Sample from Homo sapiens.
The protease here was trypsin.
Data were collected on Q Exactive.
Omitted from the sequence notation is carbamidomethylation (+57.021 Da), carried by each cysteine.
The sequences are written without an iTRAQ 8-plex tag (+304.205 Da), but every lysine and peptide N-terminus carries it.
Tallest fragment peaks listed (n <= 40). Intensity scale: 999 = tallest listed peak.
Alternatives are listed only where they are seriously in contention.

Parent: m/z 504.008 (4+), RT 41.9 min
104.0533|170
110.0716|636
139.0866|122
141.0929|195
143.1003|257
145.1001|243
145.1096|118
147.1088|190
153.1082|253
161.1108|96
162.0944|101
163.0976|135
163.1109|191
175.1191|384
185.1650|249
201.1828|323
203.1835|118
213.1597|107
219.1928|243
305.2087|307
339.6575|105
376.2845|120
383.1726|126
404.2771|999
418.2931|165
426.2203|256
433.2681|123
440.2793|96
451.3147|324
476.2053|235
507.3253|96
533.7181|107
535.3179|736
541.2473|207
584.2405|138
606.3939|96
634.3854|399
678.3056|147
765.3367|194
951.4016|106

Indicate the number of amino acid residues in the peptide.
The peptide has 15 residues.

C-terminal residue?
The residue is arginine (R).

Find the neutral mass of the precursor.
Taking the proton mass 1.00728 off the m/z and then multiplying by 4 gives 2012.003 Da.

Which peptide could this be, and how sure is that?
1. VMVIVTDGESHDNHR, probability 99%

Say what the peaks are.
104.05 -> imm. M, 110.07 -> imm. H, 175.12 -> y1, 185.17 -> internal-VI-CO, 213.16 -> internal-VI, 339.66 -> y5++, 376.28 -> a1, 383.17 -> y6++, 404.28 -> b1, 426.22 -> y3, 476.21 -> y8++, 507.33 -> a2, 533.72 -> y9++, 535.32 -> b2, 541.25 -> y4, 584.24 -> y10++, 606.39 -> a3, 634.39 -> b3, 678.31 -> y5, 765.34 -> y6, 951.40 -> y8